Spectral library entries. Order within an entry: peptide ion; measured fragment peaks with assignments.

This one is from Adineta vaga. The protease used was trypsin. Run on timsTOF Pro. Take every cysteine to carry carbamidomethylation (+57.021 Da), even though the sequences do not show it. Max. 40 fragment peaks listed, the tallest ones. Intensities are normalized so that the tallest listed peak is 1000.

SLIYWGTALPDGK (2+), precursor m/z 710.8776
-----
pk 249.161 78
pk 314.208 350 b3
pk 322.186 65
pk 342.180 70
pk 372.224 63
pk 398.203 63 y4-H2O
pk 400.221 83
pk 416.215 640 y4
pk 423.236 189
pk 449.279 53 a4
pk 463.741 53 y9-H2O 2+
pk 477.272 135 b4
pk 511.266 84
pk 519.293 74
pk 529.291 280
pk 530.301 77
pk 536.319 182
pk 547.291 81
pk 554.782 87
pk 567.808 295
pk 576.812 54
pk 600.335 142 y6
pk 649.403 73
pk 663.352 98 b5
pk 664.348 115
pk 692.341 118
pk 701.388 138 y7
pk 703.382 89
pk 758.406 982 y8
pk 820.472 243
pk 860.468 54
pk 877.491 1000
pk 888.456 76
pk 927.469 53 y9-NH3
pk 944.482 615 y9
pk 1024.557 798
pk 1107.544 396 y10
pk 1135.587 89
pk 1152.613 409
pk 1221.638 68
-----
Confidence: very strong

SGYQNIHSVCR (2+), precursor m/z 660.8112
-----
pk 289.092 69
pk 292.129 134 YQ internal
pk 308.124 129 b3
pk 325.150 128
pk 436.183 119 b4
pk 443.231 65
pk 455.181 64
pk 498.248 154 y8-H2O 2+
pk 498.746 165 y8-NH3 2+
pk 510.783 72
pk 516.173 64
pk 521.250 709 y4
pk 522.235 72 a5
pk 533.200 152 b5-NH3
pk 547.806 69
pk 550.231 184 b5
pk 565.814 74
pk 581.268 133
pk 588.802 91
pk 589.281 133
pk 595.788 76
pk 596.776 72
pk 601.282 81
pk 615.304 123
pk 618.289 97
pk 624.778 85
pk 638.289 85
pk 651.806 160 prec-H2O 2+
pk 652.293 182 prec-NH3 2+
pk 652.799 424
pk 658.309 1000 y5
pk 696.301 82
pk 771.394 177 y6
pk 851.380 113
pk 885.441 497 y7
pk 888.387 80
pk 997.482 108
pk 1013.499 177 y8
pk 1014.498 178 y8 isotope
pk 1049.763 64
-----
Confidence: very strong